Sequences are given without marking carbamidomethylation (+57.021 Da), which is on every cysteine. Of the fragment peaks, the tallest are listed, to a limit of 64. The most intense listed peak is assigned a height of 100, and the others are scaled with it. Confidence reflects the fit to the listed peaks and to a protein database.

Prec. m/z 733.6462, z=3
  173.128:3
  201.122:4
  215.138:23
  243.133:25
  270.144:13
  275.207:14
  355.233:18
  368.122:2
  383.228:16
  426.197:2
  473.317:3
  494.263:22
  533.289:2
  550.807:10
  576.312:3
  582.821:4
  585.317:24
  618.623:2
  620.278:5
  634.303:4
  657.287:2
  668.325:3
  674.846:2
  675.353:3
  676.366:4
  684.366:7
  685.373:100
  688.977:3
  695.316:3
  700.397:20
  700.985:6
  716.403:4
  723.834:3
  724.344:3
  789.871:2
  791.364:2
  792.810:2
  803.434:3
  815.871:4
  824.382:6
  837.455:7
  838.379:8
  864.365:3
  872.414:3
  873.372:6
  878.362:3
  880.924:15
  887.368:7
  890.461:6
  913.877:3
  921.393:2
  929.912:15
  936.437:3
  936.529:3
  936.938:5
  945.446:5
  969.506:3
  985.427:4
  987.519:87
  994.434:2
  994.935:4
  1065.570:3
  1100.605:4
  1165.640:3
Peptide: IELS[Phospho]DDS[Phospho]DVEVHPNVDKK
Conf.: confident, 99%
Modified residues: phosphorylation on S4 and phosphorylation on S7
Elemental formula: C86H141N23O40P2
Calculated mass: 2197.9181 Da
Error: -0.6 ppm
Measured neutral mass: 2197.917 Da
Order not fixed by the main ion series: I1-E2, L3-D6, S7-D8, P13-D16
What each peak is:
y2 275.207
y6 700.397
y7 837.455
y8 936.529
y9 1065.570
y9(2+) 533.289
y10(2+) 582.821
y12(2+) 723.834
b2 243.133
y12-H3PO4(2+) 674.846
y14-H3PO4(2+) 789.871
y15-H3PO4(2+) 873.372
y16-H3PO4(2+) 929.912
y17-H3PO4(2+) 994.434
b16-H3PO4(2+) 913.877
a2 215.138
p-H3PO4(3+) 700.985
internal PNVD 426.197
y12-H3PO4(2+) M+1 675.353
y12(2+) M+1 724.344
y17-H3PO4(2+) M+1 994.935

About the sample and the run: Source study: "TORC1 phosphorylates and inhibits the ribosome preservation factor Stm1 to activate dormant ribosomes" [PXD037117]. Organisms in this study: Saccharomyces cerevisiae and Homo sapiens. Experimental condition: extract: phosphopeptides (Fe(III)-IMAC enrichment). Recorded on Orbitrap Fusion Lumos.